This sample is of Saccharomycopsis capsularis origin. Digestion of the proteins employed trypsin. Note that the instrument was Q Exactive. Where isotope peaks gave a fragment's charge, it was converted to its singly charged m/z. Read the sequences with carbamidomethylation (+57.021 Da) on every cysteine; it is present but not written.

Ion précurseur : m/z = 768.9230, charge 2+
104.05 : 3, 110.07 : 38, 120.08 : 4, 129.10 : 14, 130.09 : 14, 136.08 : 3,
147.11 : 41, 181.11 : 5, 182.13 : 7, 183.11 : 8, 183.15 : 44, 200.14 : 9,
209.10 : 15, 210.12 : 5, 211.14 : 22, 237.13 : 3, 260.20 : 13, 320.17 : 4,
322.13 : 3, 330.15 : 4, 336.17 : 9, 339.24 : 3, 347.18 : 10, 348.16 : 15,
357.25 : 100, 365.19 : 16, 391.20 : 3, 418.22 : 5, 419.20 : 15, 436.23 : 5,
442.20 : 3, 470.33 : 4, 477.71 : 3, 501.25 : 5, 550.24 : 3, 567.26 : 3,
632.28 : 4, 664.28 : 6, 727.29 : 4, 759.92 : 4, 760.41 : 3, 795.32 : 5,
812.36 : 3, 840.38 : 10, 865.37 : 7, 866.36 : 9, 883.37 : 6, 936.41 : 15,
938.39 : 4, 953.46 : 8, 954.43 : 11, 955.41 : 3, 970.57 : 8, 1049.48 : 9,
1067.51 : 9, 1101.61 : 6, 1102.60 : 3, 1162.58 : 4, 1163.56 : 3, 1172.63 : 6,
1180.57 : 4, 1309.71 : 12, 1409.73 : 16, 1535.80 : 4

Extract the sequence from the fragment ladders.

Charge 2+ and m/z 768.9230 put the neutral mass of the precursor at 1535.831 Da.

y-ion ladder, read starting at the C-terminus, from H2O plus a proton (19.018):
y1 147.11: +128.09 = K
y2 260.20: +113.09 = L/I
y3 357.25: +97.05 = P
y4 470.33: +113.08 = L/I
y(n) 970.57: +500.24 = a stretch that the mass alone does not identify
y(n) 1101.61: +131.04 = M
y(n) 1309.71: +208.10 = a gap consistent with A + H
What remains between the final y ion and the whole peptide (MH+)? 227.13 = a gap consistent with A + R, or L/I + N, or Q + V

Series: b; read from: N-terminus; start: a proton (1.007):
b(n) 365.19: +364.18 = a stretch that the mass alone does not identify
b(n) 436.23: +71.04 = A
b(n) 567.26: +131.03 = M
b(n) 812.36: +245.10 = a gap consistent with M + N
b(n) 954.43: +142.07 = a mass that would fit A + A
b(n) 1067.51: +113.08 = L/I

From b 365.19, y 1309.71 and the neutral mass: 137.05 = H

Putting the steps together: <227.13>HAM<245.10><142.07>LLPLK. This is not a full sequence. I and L are not distinguished.

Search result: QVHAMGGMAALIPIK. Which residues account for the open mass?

227.13 Da is QV, whose residues add up to 227.127.
245.10 Da is GGM, whose residues add up to 245.083.
142.07 Da is AA, whose residues add up to 142.074.
The whole peptide comes to 1535.832 Da, against 1535.831 measured.

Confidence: 99%
Ion assignments: M immonium (104.05), H immonium (110.07), y1-18 (129.10), y1-17 (130.09), y1 (147.11), int. HA-28 (181.11), int. IP-28 (183.15), a2 (200.14), int. HA (209.10), b2-18 (210.12), int. IP (211.14), int. VH (237.13), y2 (260.20), y3-18 (339.24), b3-18 (347.18), b3-17 (348.16), y3 (357.25), b3 (365.19), b4-18 (418.22), b4-17 (419.20), b4 (436.23), b9^2 (442.20), y4 (470.33), b10^2 (477.71), b5-17 (550.24), b5 (567.26), b7-17 (664.28), p-18^2 (759.92), p-17^2 (760.41), b8-17 (795.32), b8 (812.36), b9-18 (865.37), b9-17 (866.36), b9 (883.37), b10-18 (936.41), b10 (954.43), y10 (970.57), b11-18 (1049.48), b11 (1067.51), y11 (1101.61), b12-18 (1162.58), b12-17 (1163.56), y13 (1309.71)